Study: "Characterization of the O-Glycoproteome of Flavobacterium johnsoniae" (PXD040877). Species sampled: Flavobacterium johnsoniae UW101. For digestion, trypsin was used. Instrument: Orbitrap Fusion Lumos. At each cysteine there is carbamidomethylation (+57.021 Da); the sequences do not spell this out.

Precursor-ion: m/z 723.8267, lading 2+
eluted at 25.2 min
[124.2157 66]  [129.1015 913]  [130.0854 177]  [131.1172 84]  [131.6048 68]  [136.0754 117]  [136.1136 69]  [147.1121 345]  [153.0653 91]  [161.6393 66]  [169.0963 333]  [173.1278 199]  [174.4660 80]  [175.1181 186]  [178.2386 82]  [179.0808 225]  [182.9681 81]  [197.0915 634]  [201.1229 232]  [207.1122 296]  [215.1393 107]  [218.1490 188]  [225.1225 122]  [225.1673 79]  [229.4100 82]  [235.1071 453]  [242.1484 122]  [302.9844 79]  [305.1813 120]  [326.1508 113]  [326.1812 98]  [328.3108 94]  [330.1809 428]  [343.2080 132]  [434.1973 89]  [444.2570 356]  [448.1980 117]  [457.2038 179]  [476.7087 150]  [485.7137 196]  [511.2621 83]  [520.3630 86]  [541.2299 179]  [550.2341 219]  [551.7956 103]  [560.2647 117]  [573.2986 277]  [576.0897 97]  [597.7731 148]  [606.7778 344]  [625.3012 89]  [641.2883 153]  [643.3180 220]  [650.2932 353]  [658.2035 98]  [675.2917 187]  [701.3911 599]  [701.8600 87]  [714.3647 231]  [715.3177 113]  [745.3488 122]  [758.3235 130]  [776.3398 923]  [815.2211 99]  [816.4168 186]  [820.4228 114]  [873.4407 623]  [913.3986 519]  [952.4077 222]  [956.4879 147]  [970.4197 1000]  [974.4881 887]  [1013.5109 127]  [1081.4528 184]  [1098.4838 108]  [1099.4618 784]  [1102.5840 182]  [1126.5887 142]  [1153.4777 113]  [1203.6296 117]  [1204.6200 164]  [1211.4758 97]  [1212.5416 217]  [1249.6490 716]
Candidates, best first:
* FSIEGHTDN[-17.0265]TGSAK, moderate
Explained peaks: 147.11 [y1]; 218.15 [y2]; 305.18 [y3]; 560.26 [y6]; 675.29 [y7]; 776.34 [y8]; 913.40 [y9]; 457.20 [y9^2]; 970.42 [y10]; 485.71 [y10^2]; 1099.46 [y11]; 550.23 [y11^2]; 1212.54 [y12]; 606.78 [y12^2]; 650.29 [y13^2]; 235.11 [b2]; 129.10 [y1-H2O]; 130.09 [y1-NH3]; 201.12 [y2-NH3]; 758.32 [y8-H2O]; 448.20 [y9-H2O^2]; 952.41 [y10-H2O]; 476.71 [y10-H2O^2]; 1081.45 [y11-H2O]; 541.23 [y11-H2O^2]; 597.77 [y12-H2O^2]; 641.29 [y13-H2O^2]; 330.18 [b3-H2O]; 207.11 [a2]; 715.32 [p-NH3^2]